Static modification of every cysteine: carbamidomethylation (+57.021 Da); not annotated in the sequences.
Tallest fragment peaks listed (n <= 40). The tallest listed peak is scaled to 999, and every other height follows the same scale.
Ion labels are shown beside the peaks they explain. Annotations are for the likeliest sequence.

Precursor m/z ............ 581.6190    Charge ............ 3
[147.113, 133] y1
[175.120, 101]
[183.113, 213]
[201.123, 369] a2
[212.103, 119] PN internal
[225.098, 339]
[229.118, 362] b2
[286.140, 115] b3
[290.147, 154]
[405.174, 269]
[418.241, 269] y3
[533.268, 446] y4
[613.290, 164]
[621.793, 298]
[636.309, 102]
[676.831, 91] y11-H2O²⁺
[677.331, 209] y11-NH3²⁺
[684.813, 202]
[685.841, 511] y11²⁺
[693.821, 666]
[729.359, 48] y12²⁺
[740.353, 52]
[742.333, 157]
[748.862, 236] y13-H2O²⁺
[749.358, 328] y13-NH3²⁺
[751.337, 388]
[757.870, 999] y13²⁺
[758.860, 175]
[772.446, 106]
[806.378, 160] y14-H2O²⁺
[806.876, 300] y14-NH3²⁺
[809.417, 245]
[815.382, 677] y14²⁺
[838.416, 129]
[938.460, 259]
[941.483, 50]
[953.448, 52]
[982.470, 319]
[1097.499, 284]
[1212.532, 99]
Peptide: IDGSPNLRNQDDRDK - high
Mods: none; Molecular formula: C69H115N25O28; Error: +0.5 ppm; Intensity explained: 53%; Backbone bonds with an ion: 7 of 14; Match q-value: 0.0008; Stretches of unproven order: P5-D11, R13-D14

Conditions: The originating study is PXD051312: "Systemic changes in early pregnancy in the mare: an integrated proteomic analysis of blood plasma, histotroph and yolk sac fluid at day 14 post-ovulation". Organism of origin: Equus caballus. The proteins underwent trypsin digestion. Spectra were acquired by HCD fragmentation.